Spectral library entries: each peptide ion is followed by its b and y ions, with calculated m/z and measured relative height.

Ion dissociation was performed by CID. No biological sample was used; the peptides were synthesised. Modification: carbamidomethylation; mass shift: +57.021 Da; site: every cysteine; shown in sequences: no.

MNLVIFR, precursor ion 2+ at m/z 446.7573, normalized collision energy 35
mass 175.119 I 0.04 id y1
mass 246.091 I 0.60 id b2
mass 322.187 I 0.21 id y2
mass 324.216 I 0.04 id y5 2+
mass 359.175 I 0.55 id b3
mass 381.237 I 0.02 id y6 2+
mass 435.271 I 1.00 id y3
mass 458.243 I 0.17 id b4
mass 534.340 I 0.85 id y4
mass 571.327 I 0.08 id b5
mass 647.424 I 0.89 id y5
mass 718.396 I 0.03 id b6
mass 761.467 I 0.28 id y6

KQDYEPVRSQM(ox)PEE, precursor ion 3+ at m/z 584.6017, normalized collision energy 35
mass 257.161 I 0.01 id b2
mass 268.129 I 0.01 id b4 2+
mass 277.103 I 0.01 id y2
mass 332.650 I 0.01 id b5 2+
mass 372.188 I 0.01 id b3
mass 374.156 I 0.21 id y3
mass 381.177 I 0.01 id b6 2+
mass 430.711 I 0.01 id b7 2+
mass 446.695 I 0.01 id y7 2+
mass 508.762 I 0.04 id b8 2+
mass 521.191 I 0.02 id y4
mass 544.756 I 0.02 id y9 2+
mass 552.278 I 0.02 id b9 2+
mass 609.277 I 0.01 id y10 2+
mass 616.307 I 0.05 id b10 2+
mass 664.294 I 0.05 id b5
mass 689.825 I 1.00 id b11 2+
mass 690.809 I 0.16 id y11 2+
mass 736.282 I 0.03 id y6
mass 738.351 I 0.07 id b12 2+
mass 748.322 I 0.01 id y12 2+
mass 761.346 I 0.01 id b6
mass 802.872 I 0.46 id b13 2+
mass 812.351 I 0.01 id y13 2+
mass 860.415 I 0.01 id b7
mass 892.383 I 0.01 id y7
mass 991.451 I 0.01 id y8
mass 1016.516 I 0.01 id b8
mass 1088.504 I 0.01 id y9
mass 1103.548 I 0.01 id b9
mass 1475.695 I 0.01 id b12

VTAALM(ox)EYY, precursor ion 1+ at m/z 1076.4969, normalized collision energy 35
mass 343.198 I 0.01 id b4
mass 345.145 I 0.01 id y2
mass 456.282 I 0.04 id b5
mass 474.187 I 0.01 id y3
mass 603.317 I 0.15 id b6
mass 621.222 I 0.17 id y4
mass 732.360 I 0.36 id b7
mass 734.307 I 0.11 id y5
mass 805.344 I 0.06 id y6
mass 876.381 I 0.12 id y7
mass 895.423 I 1.00 id b8
mass 977.428 I 0.02 id y8

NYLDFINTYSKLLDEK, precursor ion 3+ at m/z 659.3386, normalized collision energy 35
mass 276.155 I 0.03 id y2
mass 278.114 I 0.05 id b2
mass 309.179 I 0.01 id y5 2+
mass 373.226 I 0.01 id y6 2+
mass 391.182 I 0.05 id y3
mass 391.198 I 0.05 id b3
mass 416.742 I 0.01 id y7 2+
mass 498.274 I 0.01 id y8 2+
mass 504.266 I 0.01 id y4
mass 506.225 I 0.01 id b4
mass 548.798 I 0.01 id y9 2+
mass 605.819 I 0.03 id y10 2+
mass 617.350 I 0.01 id y5
mass 653.293 I 0.01 id b5
mass 680.333 I 0.01 id b11 2+
mass 735.896 I 0.07 id y12 2+
mass 745.445 I 0.01 id y6
mass 766.377 I 0.01 id b6
mass 793.409 I 0.35 id y13 2+
mass 793.417 I 0.35 id b13 2+
mass 832.477 I 0.01 id y7
mass 849.951 I 1.00 id y14 2+
mass 880.420 I 0.01 id b7
mass 915.451 I 0.01 id b15 2+
mass 931.483 I 0.01 id y15 2+
mass 981.468 I 0.01 id b8
mass 995.541 I 0.01 id y8
mass 1096.589 I 0.01 id y9
mass 1144.531 I 0.01 id b9
mass 1210.631 I 0.01 id y10
mass 1231.563 I 0.01 id b10
mass 1359.658 I 0.01 id b11
mass 1472.742 I 0.01 id b12

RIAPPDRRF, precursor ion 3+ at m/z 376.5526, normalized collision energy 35
mass 166.086 I 0.35 id y1
mass 171.118 I 0.01 id b3 2+
mass 219.645 I 0.01 id b4 2+
mass 239.648 I 1.00 id y3 2+
mass 268.171 I 0.01 id b5 2+
mass 270.192 I 0.01 id b2
mass 297.161 I 0.01 id y4 2+
mass 322.187 I 0.21 id y2
mass 325.685 I 0.01 id b6 2+
mass 341.230 I 0.22 id b3
mass 345.688 I 0.01 id y5 2+
mass 394.214 I 0.03 id y6 2+
mass 403.735 I 0.02 id b7 2+
mass 429.733 I 0.08 id y7 2+
mass 438.282 I 0.02 id b4
mass 478.288 I 0.01 id y3
mass 481.786 I 0.02 id b8 2+
mass 486.275 I 0.09 id y8 2+
mass 535.335 I 0.06 id b5
mass 593.315 I 0.01 id y4
mass 650.362 I 0.33 id b6
mass 690.368 I 0.01 id y5
mass 787.421 I 0.01 id y6
mass 806.463 I 0.01 id b7
mass 858.458 I 0.01 id y7

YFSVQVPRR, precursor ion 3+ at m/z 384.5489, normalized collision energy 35
mass 166.114 I 0.01 id y2 2+
mass 175.119 I 0.01 id y1
mass 214.640 I 0.01 id y3 2+
mass 264.174 I 0.02 id y4 2+
mass 311.139 I 1.00 id b2
mass 328.204 I 0.12 id y5 2+
mass 331.220 I 0.01 id y2
mass 377.738 I 0.16 id y6 2+
mass 398.171 I 0.05 id b3
mass 421.254 I 0.03 id y7 2+
mass 428.273 I 0.02 id y3
mass 489.264 I 0.01 id b8 2+
mass 494.788 I 0.65 id y8 2+
mass 497.239 I 0.01 id b4
mass 527.341 I 0.01 id y4
mass 625.298 I 0.01 id b5
mass 655.400 I 0.01 id y5
mass 724.366 I 0.01 id b6
mass 754.468 I 0.01 id y6
mass 841.500 I 0.01 id y7

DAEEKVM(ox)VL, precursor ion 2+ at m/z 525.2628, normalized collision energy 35
mass 187.071 I 0.12 id b2
mass 231.170 I 0.24 id y2
mass 316.114 I 0.12 id b3
mass 336.664 I 0.01 id b6 2+
mass 367.709 I 0.01 id y6 2+
mass 378.206 I 0.12 id y3
mass 410.181 I 0.15 id b7 2+
mass 432.231 I 0.27 id y7 2+
mass 445.157 I 0.15 id b4
mass 459.715 I 1.00 id b8 2+
mass 467.749 I 0.03 id y8 2+
mass 477.274 I 0.07 id y4
mass 573.251 I 0.05 id b5
mass 605.369 I 0.17 id y5
mass 672.320 I 0.11 id b6
mass 734.412 I 0.34 id y6
mass 819.355 I 0.56 id b7
mass 863.454 I 0.26 id y7
mass 918.424 I 0.45 id b8
mass 934.491 I 0.01 id y8

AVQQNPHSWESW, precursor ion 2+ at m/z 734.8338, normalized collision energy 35
mass 205.097 I 0.01 id y1
mass 292.129 I 0.52 id y2
mass 299.171 I 0.18 id b3
mass 388.196 I 0.01 id b7 2+
mass 416.175 I 0.01 id y6 2+
mass 421.172 I 0.07 id y3
mass 427.230 I 0.14 id b4
mass 431.712 I 0.01 id b8 2+
mass 521.722 I 0.01 id y8 2+
mass 524.752 I 0.16 id b9 2+
mass 541.273 I 0.44 id b5
mass 607.251 I 0.06 id y4
mass 632.789 I 0.87 id b11 2+
mass 638.326 I 0.03 id b6
mass 649.781 I 0.87 id y10 2+
mass 694.283 I 0.11 id y5
mass 699.315 I 0.07 id y11 2+
mass 775.385 I 0.12 id b7
mass 831.342 I 0.17 id y6
mass 862.417 I 0.09 id b8
mass 928.395 I 1.00 id y7
mass 1042.438 I 0.43 id y8
mass 1048.496 I 0.21 id b9
mass 1170.496 I 0.26 id y9
mass 1177.538 I 0.72 id b10
mass 1264.571 I 0.19 id b11
mass 1298.555 I 0.07 id y10
mass 1397.623 I 0.01 id y11

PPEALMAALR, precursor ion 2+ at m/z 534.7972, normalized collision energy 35
mass 175.119 I 0.03 id y1
mass 195.113 I 0.03 id b2
mass 281.163 I 0.01 id y5 2+
mass 288.203 I 0.03 id y2
mass 324.155 I 0.06 id b3
mass 337.705 I 0.01 id y6 2+
mass 359.240 I 0.05 id y3
mass 373.223 I 0.01 id y7 2+
mass 395.193 I 0.05 id b4
mass 430.277 I 0.13 id y4
mass 486.271 I 1.00 id y9 2+
mass 508.277 I 0.11 id b5
mass 561.318 I 0.19 id y5
mass 639.317 I 0.02 id b6
mass 674.402 I 0.14 id y6
mass 710.354 I 0.03 id b7
mass 745.439 I 0.26 id y7
mass 781.391 I 0.04 id b8
mass 874.482 I 0.14 id y8
mass 894.475 I 0.04 id b9
mass 971.534 I 0.23 id y9

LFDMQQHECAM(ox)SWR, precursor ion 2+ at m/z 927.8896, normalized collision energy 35
mass 261.160 I 0.01 id b2
mass 361.198 I 0.08 id y2
mass 376.187 I 0.19 id b3
mass 448.230 I 0.25 id y3
mass 478.192 I 0.02 id y7 2+
mass 507.227 I 0.02 id b4
mass 515.227 I 0.02 id b8 2+
mass 546.721 I 0.02 id y8 2+
mass 595.242 I 0.12 id b9 2+
mass 595.266 I 0.12 id y4
mass 610.750 I 0.04 id y9 2+
mass 635.286 I 0.09 id b5
mass 666.303 I 0.34 id y5
mass 674.780 I 0.05 id y10 2+
mass 704.278 I 0.01 id b11 2+
mass 740.300 I 1.00 id y11 2+
mass 747.794 I 0.04 id b12 2+
mass 763.344 I 0.25 id b6
mass 797.813 I 0.66 id y12 2+
mass 826.333 I 0.56 id y6
mass 840.834 I 0.04 id b13 2+
mass 871.348 I 0.24 id y13 2+
mass 900.403 I 0.45 id b7
mass 955.376 I 0.47 id y7
mass 1029.446 I 0.55 id b8
mass 1092.435 I 0.80 id y8
mass 1189.476 I 0.15 id b9
mass 1220.494 I 0.33 id y9
mass 1260.514 I 0.16 id b10
mass 1348.552 I 0.09 id y10
mass 1407.549 I 0.12 id b11
mass 1479.593 I 0.01 id y11
mass 1494.581 I 0.03 id b12
mass 1594.620 I 0.04 id y12
mass 1680.660 I 0.10 id b13
mass 1741.688 I 0.01 id y13

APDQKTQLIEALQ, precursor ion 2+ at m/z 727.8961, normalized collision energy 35
mass 260.160 I 0.17 id y2
mass 284.124 I 0.03 id b3
mass 331.198 I 0.07 id y3
mass 385.196 I 0.02 id b7 2+
mass 412.183 I 0.05 id b4
mass 460.240 I 0.28 id y4
mass 498.280 I 0.05 id b9 2+
mass 522.308 I 0.01 id y9 2+
mass 540.278 I 0.15 id b5
mass 562.801 I 0.12 id b10 2+
mass 573.324 I 0.13 id y5
mass 586.338 I 0.04 id y10 2+
mass 598.320 I 0.80 id b11 2+
mass 641.325 I 0.54 id b6
mass 643.851 I 0.01 id y11 2+
mass 654.862 I 1.00 id b12 2+
mass 686.408 I 0.08 id y6
mass 692.378 I 0.09 id y12 2+
mass 769.384 I 0.16 id b7
mass 814.467 I 0.03 id y7
mass 882.468 I 0.31 id b8
mass 915.515 I 0.06 id y8
mass 995.552 I 0.99 id b9
mass 1043.609 I 0.05 id y9
mass 1124.595 I 0.36 id b10
mass 1171.668 I 0.05 id y10
mass 1195.632 I 0.40 id b11
mass 1286.695 I 0.04 id y11
mass 1308.716 I 0.42 id b12

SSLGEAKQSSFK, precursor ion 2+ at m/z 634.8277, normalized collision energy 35
mass 288.155 I 0.02 id b3
mass 294.181 I 0.08 id y2
mass 345.177 I 0.04 id b4
mass 381.213 I 0.11 id y3
mass 398.222 I 0.10 id y7 2+
mass 401.209 I 0.01 id b8 2+
mass 444.725 I 0.01 id b9 2+
mass 462.743 I 0.03 id y8 2+
mass 468.245 I 0.21 id y4
mass 474.219 I 0.07 id b5
mass 491.254 I 0.43 id y9 2+
mass 545.257 I 0.06 id b6
mass 547.796 I 1.00 id y10 2+
mass 591.312 I 0.20 id y11 2+
mass 596.304 I 0.28 id y5
mass 673.352 I 0.04 id b7
mass 724.399 I 0.35 id y6
mass 795.436 I 0.74 id y7
mass 801.410 I 0.13 id b8
mass 888.442 I 0.08 id b9
mass 924.479 I 0.19 id y8
mass 975.474 I 0.10 id b10
mass 981.500 I 0.63 id y9
mass 1094.584 I 0.08 id y10
mass 1122.543 I 0.16 id b11
mass 1181.616 I 0.01 id y11

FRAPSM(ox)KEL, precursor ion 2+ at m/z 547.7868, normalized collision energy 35
mass 261.145 I 0.02 id y2
mass 280.153 I 0.01 id b5 2+
mass 304.177 I 0.07 id b2
mass 353.671 I 0.01 id b6 2+
mass 375.214 I 0.05 id b3
mass 389.239 I 0.05 id y3
mass 396.202 I 0.01 id y7 2+
mass 417.718 I 0.09 id b7 2+
mass 472.267 I 0.02 id b4
mass 474.253 I 0.03 id y8 2+
mass 482.239 I 1.00 id b8 2+
mass 536.275 I 0.01 id y4
mass 559.299 I 0.04 id b5
mass 623.307 I 0.01 id y5
mass 706.334 I 0.23 id b6
mass 720.360 I 0.03 id y6
mass 791.397 I 0.05 id y7
mass 834.429 I 0.23 id b7
mass 947.498 I 0.01 id y8
mass 963.472 I 0.01 id b8

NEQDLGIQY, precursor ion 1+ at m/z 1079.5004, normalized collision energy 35
mass 310.140 I 0.01 id y2
mass 372.151 I 0.03 id b3
mass 423.224 I 0.01 id y3
mass 480.245 I 0.01 id y4
mass 487.178 I 0.05 id b4
mass 593.329 I 0.08 id y5
mass 600.262 I 0.15 id b5
mass 657.284 I 0.14 id b6
mass 708.356 I 0.07 id y6
mass 770.368 I 1.00 id b7
mass 836.415 I 0.09 id y7
mass 898.427 I 0.56 id b8
mass 965.457 I 0.01 id y8